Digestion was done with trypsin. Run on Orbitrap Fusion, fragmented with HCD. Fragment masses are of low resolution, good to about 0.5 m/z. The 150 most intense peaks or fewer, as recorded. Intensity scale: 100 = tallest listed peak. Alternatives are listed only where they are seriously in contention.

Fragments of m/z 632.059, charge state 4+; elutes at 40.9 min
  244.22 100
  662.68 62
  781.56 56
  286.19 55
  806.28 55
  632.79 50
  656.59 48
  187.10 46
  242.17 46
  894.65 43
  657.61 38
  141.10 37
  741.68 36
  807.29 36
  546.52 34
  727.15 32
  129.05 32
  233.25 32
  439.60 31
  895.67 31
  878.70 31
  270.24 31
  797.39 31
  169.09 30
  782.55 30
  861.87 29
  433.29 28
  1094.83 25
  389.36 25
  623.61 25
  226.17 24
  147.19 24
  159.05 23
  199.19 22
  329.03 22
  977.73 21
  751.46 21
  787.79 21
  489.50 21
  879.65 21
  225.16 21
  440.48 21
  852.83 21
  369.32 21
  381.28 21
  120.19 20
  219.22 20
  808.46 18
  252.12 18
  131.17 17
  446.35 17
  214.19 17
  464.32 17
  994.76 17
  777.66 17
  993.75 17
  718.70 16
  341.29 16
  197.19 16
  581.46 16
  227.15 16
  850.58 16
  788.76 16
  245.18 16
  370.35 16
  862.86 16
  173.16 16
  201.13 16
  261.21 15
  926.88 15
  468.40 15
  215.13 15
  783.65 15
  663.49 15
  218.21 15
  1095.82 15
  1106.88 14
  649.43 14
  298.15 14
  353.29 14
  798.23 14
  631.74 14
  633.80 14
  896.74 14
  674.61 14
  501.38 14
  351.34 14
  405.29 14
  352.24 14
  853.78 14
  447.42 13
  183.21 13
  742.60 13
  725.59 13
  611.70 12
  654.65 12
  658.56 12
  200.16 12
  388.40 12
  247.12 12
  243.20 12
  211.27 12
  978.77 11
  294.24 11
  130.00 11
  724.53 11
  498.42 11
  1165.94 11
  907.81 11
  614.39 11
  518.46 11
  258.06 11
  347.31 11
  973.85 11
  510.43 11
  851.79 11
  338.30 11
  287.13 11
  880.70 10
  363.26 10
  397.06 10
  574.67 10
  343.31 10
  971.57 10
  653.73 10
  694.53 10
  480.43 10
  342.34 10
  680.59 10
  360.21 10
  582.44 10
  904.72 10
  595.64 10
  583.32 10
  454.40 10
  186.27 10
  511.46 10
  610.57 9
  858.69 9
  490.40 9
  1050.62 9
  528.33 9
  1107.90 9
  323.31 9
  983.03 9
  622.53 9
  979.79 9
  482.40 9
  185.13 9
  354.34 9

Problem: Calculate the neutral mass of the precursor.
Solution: In daltons, 2524.207, from (m/z − 1.00728) × 4.

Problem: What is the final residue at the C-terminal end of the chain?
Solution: Lysine, i.e. K.

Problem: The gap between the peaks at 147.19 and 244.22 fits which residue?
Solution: The spacing comes out at 97.03. That corresponds to proline (P), residue mass 97.05.

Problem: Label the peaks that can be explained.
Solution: 147.19 -> y1 | 244.22 -> y2 | 381.28 -> y3 | 468.40 -> y4 | 581.46 -> y5 | 741.68 -> y6 | 878.70 -> y7 | 977.73 -> y8 | 662.68 -> y12^2 | 727.15 -> y13^2 | 777.66 -> y14^2 | 806.28 -> y15^2 | 187.10 -> b2 | 286.19 -> b3 | 433.29 -> b4 | 546.52 -> b5 | 120.19 -> immonium F | 742.60 -> y6 M+1 | 879.65 -> y7 M+1 | 978.77 -> y8 M+1

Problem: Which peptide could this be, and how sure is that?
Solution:
1) ADVFIQLQGTEGSSDVHC[Carbamidomethyl]LSHPK - secure, 99%

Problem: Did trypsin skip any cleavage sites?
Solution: Zero missed sites.

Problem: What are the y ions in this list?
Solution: y1, y2, y3, y4, y5, y6, y7, y8, y12, y13, y14 and y15.